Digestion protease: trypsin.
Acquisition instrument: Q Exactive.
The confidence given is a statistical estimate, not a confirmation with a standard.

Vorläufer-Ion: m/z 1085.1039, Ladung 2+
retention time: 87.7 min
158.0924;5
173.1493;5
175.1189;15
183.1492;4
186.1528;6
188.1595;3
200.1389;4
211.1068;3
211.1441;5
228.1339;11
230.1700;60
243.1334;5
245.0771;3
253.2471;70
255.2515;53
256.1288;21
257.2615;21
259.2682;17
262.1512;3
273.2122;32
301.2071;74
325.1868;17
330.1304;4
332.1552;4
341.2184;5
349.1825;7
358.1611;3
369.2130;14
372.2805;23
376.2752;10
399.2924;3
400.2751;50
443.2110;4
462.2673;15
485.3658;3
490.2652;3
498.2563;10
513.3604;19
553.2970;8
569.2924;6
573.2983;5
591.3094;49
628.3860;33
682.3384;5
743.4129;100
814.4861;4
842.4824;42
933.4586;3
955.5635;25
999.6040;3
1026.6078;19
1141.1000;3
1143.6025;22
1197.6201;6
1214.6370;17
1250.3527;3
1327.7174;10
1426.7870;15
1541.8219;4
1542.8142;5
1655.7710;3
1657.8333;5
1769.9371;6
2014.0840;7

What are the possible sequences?
[TMT6plex]-AVIDDVLAPLNLDEISSR
Confidence: 0.99

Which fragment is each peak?
158.0924 y1-NH3+
175.1189 y1+
183.1492 int. PL-CO
200.1389 int. LN-CO
211.1441 int. PL
228.1339 int. LN
230.1700 cleaved tag
243.1334 int. EI
245.0771 int. DE
262.1512 y2+
273.2122 a1+
301.2071 b1+
325.1868 int. PLN
330.1304 int. DDV
332.1552 y3-NH3+
341.2184 int. LNL
349.1825 y3+
358.1611 int. LDE
372.2805 a2+
400.2751 b2+
443.2110 int. VIDD
462.2673 y4+
485.3658 a3+
513.3604 b3+
553.2970 int. PLNLD
573.2983 y5-H2O+
591.3094 y5+
628.3860 b4+
682.3384 int. PLNLDE
743.4129 b5+
814.4861 a6+
842.4824 b6+
933.4586 y8+
955.5635 b7+
1026.6078 b8+
1143.6025 y10+
1197.6201 y11-NH3+
1214.6370 y11+
1327.7174 y12+
1426.7870 y13+
1541.8219 y14+
1542.8142 y14+ iso1
1769.9371 y16+

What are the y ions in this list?
y1, y2, y3, y4, y5, y8, y10, y11, y12, y13, y14 and y16.